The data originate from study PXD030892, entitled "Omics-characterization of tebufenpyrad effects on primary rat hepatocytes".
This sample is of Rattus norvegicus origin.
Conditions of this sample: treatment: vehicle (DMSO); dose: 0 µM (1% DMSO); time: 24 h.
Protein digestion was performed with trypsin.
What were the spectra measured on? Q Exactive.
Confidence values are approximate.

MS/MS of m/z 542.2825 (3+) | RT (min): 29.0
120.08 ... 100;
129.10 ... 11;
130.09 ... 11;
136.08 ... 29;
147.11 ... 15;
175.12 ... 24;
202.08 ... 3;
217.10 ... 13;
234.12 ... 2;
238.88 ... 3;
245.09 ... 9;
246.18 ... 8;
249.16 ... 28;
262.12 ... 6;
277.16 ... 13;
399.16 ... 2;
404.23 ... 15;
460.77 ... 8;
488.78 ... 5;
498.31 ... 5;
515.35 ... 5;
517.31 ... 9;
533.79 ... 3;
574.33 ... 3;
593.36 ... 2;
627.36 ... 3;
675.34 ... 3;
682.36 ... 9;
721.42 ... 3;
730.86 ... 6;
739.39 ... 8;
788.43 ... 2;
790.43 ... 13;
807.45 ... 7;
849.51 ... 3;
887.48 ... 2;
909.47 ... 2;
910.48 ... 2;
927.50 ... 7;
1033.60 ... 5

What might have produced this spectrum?
1. FNSENPSKQYALVK - 0.99

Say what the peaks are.
120.08 (F immonium), 136.08 (Y immonium), 147.11 (y1), 129.10 (y1-H2O), 130.09 (y1-NH3), 517.31 (y9++), 682.36 (y12++), 245.09 (b2-NH3), 246.18 (y2), 739.39 (y13++), 262.12 (b2), 730.86 (b13-H2O++), 1033.60 (y9), 721.42 (y6), 574.33 (y10++), 202.08 (NS internal), 849.51 (y7), 593.36 (y5), 234.12 (a2)

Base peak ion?
For m/z 120.08, the assignment is F immonium: the immonium ion of phenylalanine.

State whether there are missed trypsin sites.
Total missed: 1 (after K8).

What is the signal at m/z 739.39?
For m/z 739.39, the assignment is y13++: the last 13 residues (NSENPSKQYALVK), charge 2+.